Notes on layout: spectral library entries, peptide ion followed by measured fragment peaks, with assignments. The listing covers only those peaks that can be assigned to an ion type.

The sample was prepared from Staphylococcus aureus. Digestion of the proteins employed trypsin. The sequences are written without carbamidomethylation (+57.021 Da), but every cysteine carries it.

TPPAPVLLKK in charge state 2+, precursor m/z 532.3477
(74.061,897) a1
(84.081,840) immonium K-NH3
(86.097,792) immonium L/I
(129.103,1989) y1-H2O
(130.087,498) y1-NH3
(141.102,827) int. PA-CO
(147.113,1082) y1
(169.097,1019) int. PA
(171.113,10000) a2
(199.108,4236) b2
(266.150,361) int. PPA
(275.208,630) y2
(296.161,366) b3
(310.212,784) int. PVL
(349.252,697) y6++
(365.217,440) int. PAPV
(367.197,391) b4
(388.292,403) y3
(423.296,568) int. PVLL
(433.297,1511) y8++
(478.302,746) int. PAPVL
(481.824,6445) y9++
(501.377,474) y4
(551.390,392) int. PVLLK
(591.387,1288) int. PAPVLL
(697.497,2372) y6
(768.538,721) y7
(865.588,7388) y8
Assignment confidence: confident